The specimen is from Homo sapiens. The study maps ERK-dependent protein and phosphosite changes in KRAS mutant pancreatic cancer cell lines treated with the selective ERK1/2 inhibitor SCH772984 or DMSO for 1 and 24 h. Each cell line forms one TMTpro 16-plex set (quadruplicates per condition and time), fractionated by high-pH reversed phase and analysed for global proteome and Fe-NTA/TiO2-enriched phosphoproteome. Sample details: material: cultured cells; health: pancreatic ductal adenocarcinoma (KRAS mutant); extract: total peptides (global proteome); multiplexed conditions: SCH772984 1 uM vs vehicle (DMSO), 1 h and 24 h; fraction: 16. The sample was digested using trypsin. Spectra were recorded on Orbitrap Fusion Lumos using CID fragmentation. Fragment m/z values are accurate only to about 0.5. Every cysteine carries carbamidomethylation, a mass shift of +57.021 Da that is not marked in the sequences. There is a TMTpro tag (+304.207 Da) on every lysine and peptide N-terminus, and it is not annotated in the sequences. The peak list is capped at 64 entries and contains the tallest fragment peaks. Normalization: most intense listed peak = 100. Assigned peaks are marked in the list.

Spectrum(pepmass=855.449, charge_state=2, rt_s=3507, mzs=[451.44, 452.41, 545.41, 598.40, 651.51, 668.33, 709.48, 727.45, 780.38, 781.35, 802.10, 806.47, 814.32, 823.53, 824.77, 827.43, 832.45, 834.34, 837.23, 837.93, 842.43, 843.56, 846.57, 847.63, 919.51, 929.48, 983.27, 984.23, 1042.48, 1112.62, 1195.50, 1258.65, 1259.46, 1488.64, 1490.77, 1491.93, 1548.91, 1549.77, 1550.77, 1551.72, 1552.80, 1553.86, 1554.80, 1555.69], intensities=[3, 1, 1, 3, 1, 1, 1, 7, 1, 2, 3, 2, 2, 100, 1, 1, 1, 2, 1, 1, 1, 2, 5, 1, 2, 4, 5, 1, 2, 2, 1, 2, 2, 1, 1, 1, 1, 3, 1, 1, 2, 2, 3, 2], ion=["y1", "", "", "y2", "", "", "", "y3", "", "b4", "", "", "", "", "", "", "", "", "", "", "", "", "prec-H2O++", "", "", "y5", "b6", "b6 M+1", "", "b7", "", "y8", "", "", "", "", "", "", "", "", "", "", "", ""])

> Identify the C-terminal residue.
Residue: lysine (K).

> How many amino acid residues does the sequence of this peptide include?
Number of residues: 9.

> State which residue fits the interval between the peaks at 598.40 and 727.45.
Measured gap 129.05 versus residue mass 129.04: a match to glutamate (E).

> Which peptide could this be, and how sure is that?
M[Oxidation]SEISDEFK
ID confidence: 99%
Other candidates: none found

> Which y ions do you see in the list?
y1, y2, y3, y5 and y8.